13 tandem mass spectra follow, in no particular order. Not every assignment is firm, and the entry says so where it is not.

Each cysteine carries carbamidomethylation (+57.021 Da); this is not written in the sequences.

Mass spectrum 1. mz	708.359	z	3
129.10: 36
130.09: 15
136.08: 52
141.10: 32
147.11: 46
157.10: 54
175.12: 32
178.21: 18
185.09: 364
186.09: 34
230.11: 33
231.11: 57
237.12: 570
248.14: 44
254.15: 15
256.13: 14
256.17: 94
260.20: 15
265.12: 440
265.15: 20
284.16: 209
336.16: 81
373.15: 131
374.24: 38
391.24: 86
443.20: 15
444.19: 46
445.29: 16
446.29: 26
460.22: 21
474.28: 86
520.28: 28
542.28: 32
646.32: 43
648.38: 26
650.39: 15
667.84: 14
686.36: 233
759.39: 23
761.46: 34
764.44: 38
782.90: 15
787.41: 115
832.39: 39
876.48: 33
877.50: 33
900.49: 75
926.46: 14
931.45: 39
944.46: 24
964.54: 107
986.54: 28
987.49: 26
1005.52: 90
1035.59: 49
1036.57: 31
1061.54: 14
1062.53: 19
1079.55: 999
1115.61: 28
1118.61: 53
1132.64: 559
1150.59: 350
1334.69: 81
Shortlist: {"QFNAVTQSELEDLKEPFK": 0.90}
Cleavages seen: 9 of 17
Fragment annotation:
  147.11 y1 +K
  391.24 y3 +PF
  520.28 y4 +E
  648.38 y5 +K
  761.46 y6 +L
  876.48 y7 +D
  1005.52 y8 +E
  1118.61 y9 +L
  1334.69 y11 +SE
  667.84 y11^2
  129.10 y1-H2O
  130.09 y1-NH3
  373.15 b3-NH3
  443.20 b4-H2O
  444.19 b4-NH3
  542.28 b5-H2O
  248.14 a2

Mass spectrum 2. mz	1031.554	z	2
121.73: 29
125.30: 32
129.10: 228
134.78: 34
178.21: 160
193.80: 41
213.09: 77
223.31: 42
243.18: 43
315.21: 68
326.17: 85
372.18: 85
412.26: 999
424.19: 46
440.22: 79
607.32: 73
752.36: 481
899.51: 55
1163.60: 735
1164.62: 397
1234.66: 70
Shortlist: {"FKPDLNLAPPIEWEPPAK": 0.25, "FKPDLNLAPPLEWEPPAK": 0.25, "FKPELNLGPPIEWEPPAK": 0.10}
Fragment annotation for the leading candidate:
  315.21 y3 +PAK
  412.26 y4 +P
  1163.60 y10
  1234.66 y11 +A
  899.51 b8
  129.10 y1-H2O
  213.09 int PD
  440.22 int PDLN

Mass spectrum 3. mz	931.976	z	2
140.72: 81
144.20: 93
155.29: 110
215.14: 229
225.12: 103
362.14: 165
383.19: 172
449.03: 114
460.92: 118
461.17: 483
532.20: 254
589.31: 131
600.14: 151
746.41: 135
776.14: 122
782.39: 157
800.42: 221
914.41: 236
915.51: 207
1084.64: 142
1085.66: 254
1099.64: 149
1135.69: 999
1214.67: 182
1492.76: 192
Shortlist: {"EIQDYDAIVQVVDDLK": 0.90}
Cleavages seen: 4 of 15 | Protein match: mitogen-activated protein kinase kinase kinase (LOC113497144, A0A7E5VVH1) | Taxon: Trichoplusia ni
Fragment annotation:
  915.51 y8
  1099.64 y10 +AI
  1214.67 y11 +D
  1492.76 y13 +DY
  225.12 b2-H2O
  215.14 a2

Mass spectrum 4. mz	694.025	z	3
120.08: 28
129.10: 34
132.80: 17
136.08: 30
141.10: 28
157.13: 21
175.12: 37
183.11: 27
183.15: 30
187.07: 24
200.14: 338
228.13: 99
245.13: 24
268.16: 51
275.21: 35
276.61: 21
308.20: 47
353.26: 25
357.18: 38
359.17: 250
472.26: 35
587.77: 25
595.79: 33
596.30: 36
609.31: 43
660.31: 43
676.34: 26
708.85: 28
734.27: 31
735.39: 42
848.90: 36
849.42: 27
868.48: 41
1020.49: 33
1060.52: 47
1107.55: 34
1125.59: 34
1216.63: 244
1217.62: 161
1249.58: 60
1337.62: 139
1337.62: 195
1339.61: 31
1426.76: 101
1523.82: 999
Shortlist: {"NIEEAPPLPVAMEIEGDKK": 0.90}
Cleavages seen: 7 of 18 | Protein match: Formin-binding protein 4-like (LOC113505807, A0A7E5WWB1) | Taxon: Trichoplusia ni
Fragment annotation:
  275.21 y2 +KK
  1020.49 y9
  1216.63 y11 +PV
  1426.76 y13 +PL
  1523.82 y14 +P
  228.13 b2 +NI
  357.18 b3 +E
  129.10 y1-H2O
  200.14 a2
  187.07 int EG
  268.16 int PVA
  308.20 int PPL

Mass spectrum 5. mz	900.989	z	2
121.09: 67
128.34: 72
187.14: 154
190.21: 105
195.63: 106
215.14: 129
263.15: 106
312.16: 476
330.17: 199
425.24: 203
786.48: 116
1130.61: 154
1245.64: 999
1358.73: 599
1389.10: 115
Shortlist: {"EVTIIDNTETNLVALR": 0.90}
Cleavages seen: 5 of 15 | Protein match: Pre-mRNA-splicing factor CWC22 homolog (LOC113501064, A0A7E5WB16) | Taxon: Trichoplusia ni
Fragment annotation:
  786.48 y7
  1130.61 y10 +NTE
  1245.64 y11 +D
  1358.73 y12 +I
  330.17 b3 +EVT
  312.16 b3-H2O
  425.24 b4-H2O
  187.14 int TI-CO
  215.14 int TI

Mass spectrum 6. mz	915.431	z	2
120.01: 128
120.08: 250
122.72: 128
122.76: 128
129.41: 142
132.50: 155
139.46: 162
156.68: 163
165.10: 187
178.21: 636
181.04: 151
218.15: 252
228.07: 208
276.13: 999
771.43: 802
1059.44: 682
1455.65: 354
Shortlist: {"FQVDSETHDPVEVEAK": 0.90}
Cleavages seen: 4 of 15 | Protein match: Protein DIS3 homolog (LOC113500872, A0A7E5WAB7) | Taxon: Trichoplusia ni
Fragment annotation:
  218.15 y2 +AK
  771.43 y7
  1455.65 y13
  276.13 b2 +FQ
  1059.44 b9
  120.08 immonium F

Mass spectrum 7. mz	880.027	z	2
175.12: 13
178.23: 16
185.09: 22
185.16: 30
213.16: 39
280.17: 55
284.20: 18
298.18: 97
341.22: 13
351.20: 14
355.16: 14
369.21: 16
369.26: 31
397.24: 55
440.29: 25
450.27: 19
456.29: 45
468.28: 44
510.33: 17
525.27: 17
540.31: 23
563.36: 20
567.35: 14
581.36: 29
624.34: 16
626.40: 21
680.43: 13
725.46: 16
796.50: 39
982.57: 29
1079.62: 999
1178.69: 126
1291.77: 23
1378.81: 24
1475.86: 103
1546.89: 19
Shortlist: {"IVAPSLVPGEAVAVPALR": 0.99}
Cleavages seen: 12 of 17 | Protein match: Myotubularin-related protein 5 isoform X1 (LOC113500310, A0A7E5W9H4) | Taxon: Trichoplusia ni
Fragment annotation:
  175.12 y1 +R
  456.29 y4 +PAL
  626.40 y6 +AV
  725.46 y7 +V
  796.50 y8 +A
  982.57 y10 +GE
  1079.62 y11 +P
  540.31 y11^2
  1178.69 y12 +V
  1291.77 y13 +L
  1378.81 y14 +S
  1475.86 y15 +P
  1546.89 y16 +A
  213.16 b2 +IV
  284.20 b3 +A
  468.28 b5 +PS
  581.36 b6 +L
  680.43 b7 +V
  450.27 b5-H2O
  563.36 b6-H2O
  185.16 a2
  440.29 a5
  185.09 int PS
  280.17 int PSL-H2O
  298.18 int PSL
  341.22 int AVAV
  355.16 int PGEA
  369.21 int APSL
  397.24 int PSLV
  525.27 int PGEAVA

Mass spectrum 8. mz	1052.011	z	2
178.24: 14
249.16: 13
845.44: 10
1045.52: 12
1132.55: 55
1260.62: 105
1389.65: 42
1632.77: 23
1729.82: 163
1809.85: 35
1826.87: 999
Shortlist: {"YIPPGWEGASAEELNSLNR": 0.90}
Cleavages seen: 8 of 18 | Protein match: Pyridoxal-dependent decarboxylase domain-containing protein 1 (LOC113494790, A0A7E5VL92) | Taxon: Trichoplusia ni
Fragment annotation:
  845.44 y7
  1045.52 y9 +AE
  1132.55 y10 +S
  1260.62 y12 +GA
  1389.65 y13 +E
  1632.77 y15 +GW
  1729.82 y16 +P
  1826.87 y17 +P
  1809.85 y17-NH3
  249.16 a2

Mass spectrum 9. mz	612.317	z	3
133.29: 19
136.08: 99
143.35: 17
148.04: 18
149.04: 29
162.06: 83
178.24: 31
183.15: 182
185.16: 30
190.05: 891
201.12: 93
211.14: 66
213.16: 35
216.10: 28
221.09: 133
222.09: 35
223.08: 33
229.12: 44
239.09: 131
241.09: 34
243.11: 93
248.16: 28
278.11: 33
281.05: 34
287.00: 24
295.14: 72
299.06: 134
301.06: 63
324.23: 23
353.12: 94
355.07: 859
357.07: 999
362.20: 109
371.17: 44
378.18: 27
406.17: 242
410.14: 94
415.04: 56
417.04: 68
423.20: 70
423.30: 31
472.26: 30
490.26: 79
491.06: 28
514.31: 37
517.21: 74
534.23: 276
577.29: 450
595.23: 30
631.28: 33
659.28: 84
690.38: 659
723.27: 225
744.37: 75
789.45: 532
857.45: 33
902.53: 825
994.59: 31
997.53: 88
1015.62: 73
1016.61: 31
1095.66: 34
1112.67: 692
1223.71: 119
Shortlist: {"(+42.01)-M(+15.99)YGGQQPILVLSQNTK": 0.99}
Cleavages seen: 12 of 15 | Protein match: T-complex protein 1 subunit gamma (LOC113503333, A0A7E5WJN2) | Taxon: Trichoplusia ni
Fragment annotation:
  248.16 y2 +TK
  362.20 y3 +N
  490.26 y4 +Q
  577.29 y5 +S
  690.38 y6 +L
  789.45 y7 +V
  902.53 y8 +L
  1015.62 y9 +I
  1112.67 y10 +P
  190.05 b1 +(+42.01)-M(+15.99)
  353.12 b2 +Y
  410.14 b3 +G
  723.27 b6 +GQQ
  472.26 y4-H2O
  1223.71 y11-NH3
  659.28 b6-CH4SO
  162.06 a1
  183.15 int PI-CO
  185.16 int LV-CO
  201.12 int LS
  211.14 int PI
  213.16 int LV
  216.10 int SQ
  243.11 int QN
  278.11 int YGG
  324.23 int PIL
  371.17 int GGQQ
  406.17 int YGGQ
  423.30 int PILV
  136.08 immonium Y

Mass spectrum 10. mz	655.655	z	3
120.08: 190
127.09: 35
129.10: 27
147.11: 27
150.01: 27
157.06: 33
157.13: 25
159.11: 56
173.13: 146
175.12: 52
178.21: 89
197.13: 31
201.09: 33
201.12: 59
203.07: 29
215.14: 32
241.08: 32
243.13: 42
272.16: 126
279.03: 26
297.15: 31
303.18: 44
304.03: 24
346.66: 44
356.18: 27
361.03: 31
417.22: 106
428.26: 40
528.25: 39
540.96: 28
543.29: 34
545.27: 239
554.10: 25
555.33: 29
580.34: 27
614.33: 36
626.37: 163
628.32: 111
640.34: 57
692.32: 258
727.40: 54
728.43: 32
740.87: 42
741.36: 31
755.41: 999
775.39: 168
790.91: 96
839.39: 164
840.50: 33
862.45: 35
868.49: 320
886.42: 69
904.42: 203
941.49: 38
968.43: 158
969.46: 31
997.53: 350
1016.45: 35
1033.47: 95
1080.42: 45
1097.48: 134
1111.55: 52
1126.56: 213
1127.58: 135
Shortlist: {"VRLEGAELEEFM(+15.99)QNQR": 0.99}
Cleavages seen: 11 of 15 | Protein match: Cleavage and polyadenylation specificity factor subunit 2 (LOC113492478, A0A7E5VBS3) | Taxon: Trichoplusia ni
Fragment annotation:
  175.12 y1 +R
  303.18 y2 +Q
  417.22 y3 +N
  545.27 y4 +Q
  692.32 y5 +M(+15.99)
  346.66 y5^2
  839.39 y6 +F
  968.43 y7 +E
  1097.48 y8 +E
  555.33 b5
  626.37 b6 +A
  755.41 b7 +E
  868.49 b8 +L
  997.53 b9 +E
  528.25 y4-NH3
  775.39 y6-CH4SO
  1033.47 y8-CH4SO
  628.32 b11-H2O^2
  840.50 a8
  201.09 int AE
  215.14 int LE-CO
  243.13 int LE
  120.08 immonium F

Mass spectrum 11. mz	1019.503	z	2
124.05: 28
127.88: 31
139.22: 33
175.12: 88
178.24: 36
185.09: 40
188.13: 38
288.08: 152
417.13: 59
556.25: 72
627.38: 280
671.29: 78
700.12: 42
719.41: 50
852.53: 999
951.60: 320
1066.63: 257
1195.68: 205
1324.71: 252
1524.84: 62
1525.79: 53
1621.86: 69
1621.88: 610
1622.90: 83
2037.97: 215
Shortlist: {"(+42.01)-SDGDPSLEEDVPKPLLER": 0.99}
Cleavages seen: 10 of 17
Fragment annotation:
  175.12 y1 +R
  627.38 y5
  852.53 y7 +PK
  951.60 y8 +V
  1066.63 y9 +D
  1195.68 y10 +E
  1324.71 y11 +E
  719.41 y12^2 +L
  1524.84 y13 +S
  1621.88 y14 +P
  417.13 b4
  185.09 int PS
  288.08 int DGD
  671.29 int PSLEED

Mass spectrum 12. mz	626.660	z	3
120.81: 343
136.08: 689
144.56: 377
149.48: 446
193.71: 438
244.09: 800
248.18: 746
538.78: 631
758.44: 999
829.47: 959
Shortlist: {"DGALFPGYEVAGVVDAIGK": 0.60}
Fragment annotation:
  758.44 y8
  829.47 y9 +A
  244.09 b3 +DGA
  136.08 immonium Y

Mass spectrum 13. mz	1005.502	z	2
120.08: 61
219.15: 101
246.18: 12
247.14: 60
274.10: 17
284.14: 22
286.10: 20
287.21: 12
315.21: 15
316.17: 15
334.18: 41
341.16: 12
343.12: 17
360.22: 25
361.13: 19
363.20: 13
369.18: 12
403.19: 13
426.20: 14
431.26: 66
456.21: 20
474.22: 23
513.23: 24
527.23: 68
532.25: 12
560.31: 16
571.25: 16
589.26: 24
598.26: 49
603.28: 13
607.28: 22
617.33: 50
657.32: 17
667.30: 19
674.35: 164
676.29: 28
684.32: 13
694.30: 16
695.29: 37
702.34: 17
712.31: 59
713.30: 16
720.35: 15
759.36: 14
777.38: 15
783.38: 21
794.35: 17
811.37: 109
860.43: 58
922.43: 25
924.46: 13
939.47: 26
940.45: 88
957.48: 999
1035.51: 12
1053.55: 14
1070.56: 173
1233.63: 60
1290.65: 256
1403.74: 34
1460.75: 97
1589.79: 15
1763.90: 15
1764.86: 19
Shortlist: {"FVSSEGLGYIPWGGEANVK": 0.99}
Cleavages seen: 16 of 18 | Protein match: Uncharacterized protein LOC113496988 (LOC113496988, A0A7E5VVB0) | Taxon: Trichoplusia ni
Fragment annotation:
  246.18 y2 +VK
  360.22 y3 +N
  431.26 y4 +A
  560.31 y5 +E
  617.33 y6 +G
  674.35 y7 +G
  860.43 y8 +W
  957.48 y9 +P
  1070.56 y10 +I
  1233.63 y11 +Y
  1290.65 y12 +G
  1403.74 y13 +L
  1460.75 y14 +G
  1589.79 y15 +E
  247.14 b2 +FV
  334.18 b3 +S
  607.28 b6 +SEG
  720.35 b7 +L
  777.38 b8 +G
  657.32 y7-NH3
  939.47 y9-H2O
  316.17 b3-H2O
  403.19 b4-H2O
  532.25 b5-H2O
  589.26 b6-H2O
  702.34 b7-H2O
  759.36 b8-H2O
  922.43 b9-H2O
  1035.51 b10-H2O
  219.15 a2
  274.10 int SEG
  284.14 int PW
  341.16 int PWG
  361.13 int SSEG
  527.23 int PWGGE
  598.26 int PWGGEA
  120.08 immonium F

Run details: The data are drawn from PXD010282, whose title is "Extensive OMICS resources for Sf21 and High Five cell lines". The study covers Spodoptera frugiperda and Trichoplusia ni. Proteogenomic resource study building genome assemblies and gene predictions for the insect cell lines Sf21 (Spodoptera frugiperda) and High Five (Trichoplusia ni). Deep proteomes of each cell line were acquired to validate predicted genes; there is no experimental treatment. Proteins were proteolysed with trypsin. Where isotope peaks gave a fragment's charge, it was converted to its singly charged m/z.